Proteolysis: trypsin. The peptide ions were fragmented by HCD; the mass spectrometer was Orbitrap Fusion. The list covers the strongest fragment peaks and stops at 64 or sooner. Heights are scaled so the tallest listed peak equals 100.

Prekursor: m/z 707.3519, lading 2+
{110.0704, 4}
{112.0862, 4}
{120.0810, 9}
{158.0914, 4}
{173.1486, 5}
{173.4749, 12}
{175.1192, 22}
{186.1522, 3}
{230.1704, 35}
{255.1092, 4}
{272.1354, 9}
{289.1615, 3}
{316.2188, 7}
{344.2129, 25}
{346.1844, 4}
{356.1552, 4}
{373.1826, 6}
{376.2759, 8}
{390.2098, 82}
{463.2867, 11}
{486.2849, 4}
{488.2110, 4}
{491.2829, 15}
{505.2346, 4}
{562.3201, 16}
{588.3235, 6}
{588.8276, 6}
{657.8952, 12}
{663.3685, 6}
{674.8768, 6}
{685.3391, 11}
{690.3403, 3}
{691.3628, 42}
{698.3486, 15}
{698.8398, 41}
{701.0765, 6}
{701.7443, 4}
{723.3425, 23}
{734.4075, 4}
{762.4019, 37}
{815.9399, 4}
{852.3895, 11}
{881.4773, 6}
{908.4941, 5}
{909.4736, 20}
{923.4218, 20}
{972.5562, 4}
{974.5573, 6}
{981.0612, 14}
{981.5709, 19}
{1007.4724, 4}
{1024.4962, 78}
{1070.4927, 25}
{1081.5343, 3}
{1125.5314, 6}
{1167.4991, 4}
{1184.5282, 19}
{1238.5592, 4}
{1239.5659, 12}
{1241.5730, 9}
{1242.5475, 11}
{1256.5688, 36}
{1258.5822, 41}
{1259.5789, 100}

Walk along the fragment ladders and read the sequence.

Precursor m/z 707.3519 at 2+ works out to 1412.689 Da neutral mass.

y ions: C-terminus first, starting mass water plus a proton (19.018):
y1 175.1192: +156.1014 = R
y2 289.1615: +114.0423 = N
y3 390.2098: +101.0483 = T
y4 505.2346: +115.0248 = D
y6 723.3425: +218.1079 = perhaps A + F (order unknown)
y7 852.3895: +129.0470 = E
y8 923.4218: +71.0323 = A
y9 1070.4927: +147.0709 = F
The gap from the last y ion to the whole peptide (MH+) is 343.20, which corresponds to N with the terminal +229.16

b series (read from the N-terminus; start 1.007, a proton):
b1 344.2129: +343.2056 = N with the terminal +229.16
b2 491.2829: +147.0700 = F
b3 562.3201: +71.0372 = A
b4 691.3628: +129.0427 = E
b5 762.4019: +71.0391 = A
b6 909.4736: +147.0717 = F
b7 1024.4962: +115.0226 = D
b8 1125.5314: +101.0352 = T
Final b -> MH+ less water: 270.15 = perhaps N + R (order unknown)

The match is (tmt)-NFAEAFDTNR (calculated mass 1412.689 Da).

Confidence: 0.99
Peak labels: 390.21 y3; 1024.50 b7; 691.36 b4; 698.84 precursor-NH3++; 762.40 b5; 230.17 cleaved tag; 344.21 b1; 1070.49 y9; 723.34 y6; 175.12 y1; 909.47 b6; 923.42 y8; 562.32 b3; 698.35 precursor-H2O++; 491.28 b2; 463.29 a2; 852.39 y7; 272.14 y2-NH3; 120.08 immonium F; 316.22 a1; 373.18 y3-NH3; 881.48 a6; 1125.53 b8; 663.37 a4; 1007.47 b7-NH3; 158.09 y1-NH3; 505.23 y4; 734.41 a5; 488.21 y4-NH3; 112.09 immonium R-NH3; 289.16 y2